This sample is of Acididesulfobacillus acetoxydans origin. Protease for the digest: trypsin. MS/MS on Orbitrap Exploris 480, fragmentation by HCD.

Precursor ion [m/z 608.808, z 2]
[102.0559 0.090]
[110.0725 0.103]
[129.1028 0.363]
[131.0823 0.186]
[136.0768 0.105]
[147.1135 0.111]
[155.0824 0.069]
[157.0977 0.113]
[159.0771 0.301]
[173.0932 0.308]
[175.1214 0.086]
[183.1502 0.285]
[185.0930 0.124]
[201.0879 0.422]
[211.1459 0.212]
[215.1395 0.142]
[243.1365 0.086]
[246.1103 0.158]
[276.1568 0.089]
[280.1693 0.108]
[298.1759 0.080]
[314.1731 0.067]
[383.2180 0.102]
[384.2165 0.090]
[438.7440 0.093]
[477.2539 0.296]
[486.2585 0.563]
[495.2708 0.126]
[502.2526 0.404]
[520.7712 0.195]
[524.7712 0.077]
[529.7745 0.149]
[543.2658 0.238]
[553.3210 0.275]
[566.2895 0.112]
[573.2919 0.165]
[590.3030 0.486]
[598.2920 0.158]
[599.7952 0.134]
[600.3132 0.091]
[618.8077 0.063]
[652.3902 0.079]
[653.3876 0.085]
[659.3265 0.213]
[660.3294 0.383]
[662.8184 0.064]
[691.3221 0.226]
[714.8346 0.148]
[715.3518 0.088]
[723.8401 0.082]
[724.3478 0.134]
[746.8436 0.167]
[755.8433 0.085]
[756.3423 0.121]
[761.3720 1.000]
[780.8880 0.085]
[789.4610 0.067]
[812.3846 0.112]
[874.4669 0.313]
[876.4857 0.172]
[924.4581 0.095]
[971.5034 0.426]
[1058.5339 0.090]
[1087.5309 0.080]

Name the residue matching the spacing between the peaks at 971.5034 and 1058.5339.
The interval measures 87.0305 and matches serine (S), residue mass 87.0320.

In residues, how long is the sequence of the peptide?
12 residues long.

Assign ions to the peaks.
| m/z | ion |
|---|---|
| 102.06 | immonium E |
| 129.10 | y1-H2O |
| 131.08 | a2 |
| 147.11 | y1 |
| 157.10 | internal-SP-CO |
| 159.08 | b2 |
| 183.15 | internal-PL-CO |
| 185.09 | internal-SP |
| 211.15 | internal-PL |
| 215.14 | internal-LT |
| 246.11 | b3 |
| 276.16 | y2 |
| 280.17 | internal-SPL-H2O |
| 298.18 | internal-SPL |
| 477.25 | y9-H2O++ |
| 486.26 | y9++ |
| 502.25 | y4 |
| 520.77 | y10-H2O++ |
| 529.77 | y10++ |
| 573.29 | y5 |
| 660.33 | y6 |
| 761.37 | y7 |
| 971.50 | y9 |
| 1058.53 | y10 |

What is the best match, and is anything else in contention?
SASPLTSAPEEK
Conf.: 0.99

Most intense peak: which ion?
Assignment for m/z 761.3720: y7, i.e. the last 7 residues (TSAPEEK), charge 1+.

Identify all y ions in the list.
y1, y2, y4, y5, y6, y7, y9 and y10.

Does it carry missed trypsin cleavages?
Missed cleavages: none.

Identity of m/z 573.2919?
mz=573.2919; ion=y5; description=the last 5 residues (APEEK), charge 1+